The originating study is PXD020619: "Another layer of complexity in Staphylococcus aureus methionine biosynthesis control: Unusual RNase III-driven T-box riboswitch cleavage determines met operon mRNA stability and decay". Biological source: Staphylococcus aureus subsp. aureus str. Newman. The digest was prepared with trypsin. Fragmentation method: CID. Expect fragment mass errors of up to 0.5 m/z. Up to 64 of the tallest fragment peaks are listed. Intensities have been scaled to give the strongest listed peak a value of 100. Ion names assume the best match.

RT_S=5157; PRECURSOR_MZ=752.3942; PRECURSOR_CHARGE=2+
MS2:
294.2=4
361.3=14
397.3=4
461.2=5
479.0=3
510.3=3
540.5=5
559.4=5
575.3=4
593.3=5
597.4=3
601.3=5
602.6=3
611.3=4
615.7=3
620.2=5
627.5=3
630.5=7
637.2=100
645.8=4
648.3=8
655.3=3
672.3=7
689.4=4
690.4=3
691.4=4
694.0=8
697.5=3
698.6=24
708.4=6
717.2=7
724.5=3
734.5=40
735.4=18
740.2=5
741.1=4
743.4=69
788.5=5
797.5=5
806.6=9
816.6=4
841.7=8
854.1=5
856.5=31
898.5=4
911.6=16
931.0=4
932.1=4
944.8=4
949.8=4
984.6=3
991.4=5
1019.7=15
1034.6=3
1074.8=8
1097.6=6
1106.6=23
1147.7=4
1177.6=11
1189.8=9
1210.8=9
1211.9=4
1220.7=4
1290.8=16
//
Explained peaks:
mz,ion
397.3,y3
698.6,y6
797.5,y7
911.6,y8
1074.8,y9
1189.8,y10
1290.8,y11
593.3,b5
806.6,b7
1220.7,b11
637.2,y11-H2O^2
575.3,b5-H2O
689.4,b6-H2O
788.5,b7-H2O
743.4,p-H2O^2
Peptide: VNTDYNVSTLIEK[+8.0142]
Estimated confidence: 0.99
Molecular formula: C59[13C]6H106N14[15N]2O24 | Monoisotopic mass: 1502.7708 Da | Cleavages seen: 8 of 12 | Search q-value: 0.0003 | Protein: Type VII secretion system accessory factor EsaA (esaA, P0C049) | Protein positions: 243-255 | Order not fixed by the main ion series: V1-N2, S8-L10, E12-K13